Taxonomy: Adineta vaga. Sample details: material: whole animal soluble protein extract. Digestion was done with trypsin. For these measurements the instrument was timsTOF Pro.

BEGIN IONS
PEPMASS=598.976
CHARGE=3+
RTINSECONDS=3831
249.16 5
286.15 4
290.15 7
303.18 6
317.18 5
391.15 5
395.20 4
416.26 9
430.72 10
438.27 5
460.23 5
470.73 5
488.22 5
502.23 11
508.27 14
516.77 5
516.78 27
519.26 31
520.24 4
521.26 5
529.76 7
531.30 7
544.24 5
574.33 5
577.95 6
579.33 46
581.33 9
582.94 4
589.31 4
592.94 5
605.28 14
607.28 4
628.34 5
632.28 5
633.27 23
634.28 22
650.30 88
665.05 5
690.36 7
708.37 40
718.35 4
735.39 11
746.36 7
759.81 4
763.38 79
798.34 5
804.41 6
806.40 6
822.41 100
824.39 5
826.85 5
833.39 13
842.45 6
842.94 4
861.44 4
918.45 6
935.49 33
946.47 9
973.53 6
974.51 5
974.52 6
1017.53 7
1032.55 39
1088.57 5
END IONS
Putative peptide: KFENMLPINEYIQR (secure)
Elemental formula: C81H127N21O23S
Matched intensity: 71%
Bonds covered: 9 of 13
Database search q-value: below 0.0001
Residues whose order the peaks leave open: K1-N4, Q13-R14
What each peak is: y2 at 303.18; y3 at 416.26; y4 at 579.33; y5 at 708.37; y6 at 822.41; y7 at 935.49; y8 at 1032.55; y8++ at 516.78; b4 at 519.26; b5 at 650.30; b6 at 763.38; b7++ at 430.72; y2-NH3 at 286.15; y5-H2O at 690.36; y6-H2O at 804.41; y8-NH3++ at 508.27; b4-NH3 at 502.23; b5-H2O at 632.28; b5-NH3 at 633.27; b6-NH3 at 746.36; a6 at 735.39; LPIN internal at 438.27; ENML internal at 488.22; INEY internal at 520.24